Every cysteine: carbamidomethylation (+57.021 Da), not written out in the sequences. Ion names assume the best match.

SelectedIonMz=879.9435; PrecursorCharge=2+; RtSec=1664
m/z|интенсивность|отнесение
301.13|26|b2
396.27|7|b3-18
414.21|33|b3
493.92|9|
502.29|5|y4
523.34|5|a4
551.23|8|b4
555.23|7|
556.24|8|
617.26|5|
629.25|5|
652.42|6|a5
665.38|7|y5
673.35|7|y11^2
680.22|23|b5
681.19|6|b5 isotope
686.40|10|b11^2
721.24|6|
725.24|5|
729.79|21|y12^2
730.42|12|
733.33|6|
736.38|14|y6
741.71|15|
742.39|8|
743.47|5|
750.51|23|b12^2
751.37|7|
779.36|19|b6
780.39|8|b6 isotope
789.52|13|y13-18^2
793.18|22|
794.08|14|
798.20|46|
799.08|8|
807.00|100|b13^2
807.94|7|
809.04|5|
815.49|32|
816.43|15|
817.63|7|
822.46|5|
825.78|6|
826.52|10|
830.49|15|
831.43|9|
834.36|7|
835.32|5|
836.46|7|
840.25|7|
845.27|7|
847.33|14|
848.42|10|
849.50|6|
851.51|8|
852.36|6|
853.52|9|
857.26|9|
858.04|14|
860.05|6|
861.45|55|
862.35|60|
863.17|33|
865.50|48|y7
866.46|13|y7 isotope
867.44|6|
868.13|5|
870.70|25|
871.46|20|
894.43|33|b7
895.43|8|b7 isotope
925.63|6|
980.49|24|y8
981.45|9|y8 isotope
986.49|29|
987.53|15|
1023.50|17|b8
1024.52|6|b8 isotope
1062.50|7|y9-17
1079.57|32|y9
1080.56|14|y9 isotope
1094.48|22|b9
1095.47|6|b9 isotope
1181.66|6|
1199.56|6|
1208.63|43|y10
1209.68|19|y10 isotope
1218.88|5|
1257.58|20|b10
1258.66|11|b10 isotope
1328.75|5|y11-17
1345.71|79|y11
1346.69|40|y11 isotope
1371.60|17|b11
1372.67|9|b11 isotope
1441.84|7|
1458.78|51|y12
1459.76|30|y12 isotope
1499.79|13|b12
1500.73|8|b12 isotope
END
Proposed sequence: YHLHEVDEAYNKIK [99%]
Chemical formula: C80H119N21O24 | Theoretical neutral mass: 1757.8737 Da | Share of listed intensity explained: 57% | Cleavages seen: 12 of 13 | Protein match: Fe-assimilating protein 1 (h43, Q9LD42) | Precursor neutral mass: 1757.872 Da

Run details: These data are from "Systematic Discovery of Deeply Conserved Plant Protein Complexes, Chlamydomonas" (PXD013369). Source species: Chlamydomonas reinhardtii. The sample: run type: fraction series; material: whole cells; fraction: 50. Proteolytic enzyme: trypsin. How were the ions fragmented? By CID. Fragment m/z values are accurate only to about 0.5.